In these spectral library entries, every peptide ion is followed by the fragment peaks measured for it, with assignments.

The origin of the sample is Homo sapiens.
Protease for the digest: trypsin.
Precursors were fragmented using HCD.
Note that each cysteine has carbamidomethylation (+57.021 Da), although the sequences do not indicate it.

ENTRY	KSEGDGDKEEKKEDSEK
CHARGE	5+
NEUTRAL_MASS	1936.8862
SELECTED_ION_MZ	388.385
MZ;RA;annotation
129.10;100;y1-H2O
147.11;31;y1
474.56;28;y12+++
130.09;26;y1-NH3
325.50;15;
345.18;14;b3
240.13;13;
607.26;13;y5
216.13;12;b2
371.23;12;
189.09;11;int. SE-CO
363.19;11;y3
417.21;11;y10+++
258.14;10;y2-H2O
370.24;10;
175.12;10;
233.16;10;
127.05;9;
356.17;9;
625.32;9;y10++
455.55;9;y11+++
735.35;9;y6
568.92;9;
512.90;8;y13+++
402.20;8;b4
552.27;8;y9-H2O++
385.18;8;b4-NH3
242.15;7;
478.22;7;y4
226.12;7;
562.92;7;
217.08;7;int. SE
328.15;6;b3-NH3
379.21;6;
198.12;6;b2-H2O
130.05;6;
525.91;6;b14+++
309.16;6;
461.19;6;
276.16;6;y2
Confidence in the match: firm, 99%